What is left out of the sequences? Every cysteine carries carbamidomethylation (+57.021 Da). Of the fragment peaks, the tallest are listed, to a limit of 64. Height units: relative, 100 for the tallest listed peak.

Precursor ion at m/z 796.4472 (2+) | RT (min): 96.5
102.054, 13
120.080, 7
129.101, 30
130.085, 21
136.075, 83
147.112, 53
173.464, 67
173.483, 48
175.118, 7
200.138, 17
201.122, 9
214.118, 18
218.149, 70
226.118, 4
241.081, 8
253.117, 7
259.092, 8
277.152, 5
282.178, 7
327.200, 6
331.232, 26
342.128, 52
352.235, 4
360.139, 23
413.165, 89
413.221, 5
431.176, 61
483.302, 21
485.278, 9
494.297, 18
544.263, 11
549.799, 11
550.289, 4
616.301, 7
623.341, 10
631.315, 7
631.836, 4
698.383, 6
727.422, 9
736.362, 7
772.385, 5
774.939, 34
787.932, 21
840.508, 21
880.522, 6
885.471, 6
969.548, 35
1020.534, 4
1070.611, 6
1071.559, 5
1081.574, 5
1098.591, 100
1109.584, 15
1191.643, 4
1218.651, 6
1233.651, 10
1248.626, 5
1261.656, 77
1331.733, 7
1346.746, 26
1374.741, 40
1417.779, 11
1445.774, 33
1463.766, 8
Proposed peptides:
1. [+43.0058]-AVLRPFIEEYLAK | fair
Precursor neutral mass: 1590.880 Da
Fragment matches: 1098.591 b9; 136.075 imm Y; 1261.656 b10; 218.149 y2; 147.112 y1; 1374.741 b11; 969.548 b8; 1445.774 b12; 129.101 y1-H2O; 1346.746 a11; 331.232 y3; 483.302 b4; 840.508 b7; 787.932 parent-NH3^2; 130.085 y1-NH3; 214.118 b2; 494.297 y4; 200.138 y2-H2O; 1109.584 y9; 102.054 imm E; 1417.779 a12; 549.799 b9^2; 1233.651 a10; 623.341 y5; 485.278 b8^2; 727.422 b6; 201.122 y2-NH3; 259.092 internal EE; 241.081 internal EE-H2O; 120.080 imm F; 327.200 b3; 277.152 internal YL; 1081.574 b9-NH3

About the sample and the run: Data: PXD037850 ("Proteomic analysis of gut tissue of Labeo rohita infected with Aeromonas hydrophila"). In terms of species, the sample is from Labeo rohita. The sample: material: intestine tissue; treatment: vehicle (PBS injection); time: 48 hours post infection. Digestion of the proteins employed trypsin. Mass spectrometer Orbitrap Fusion, fragmentation HCD.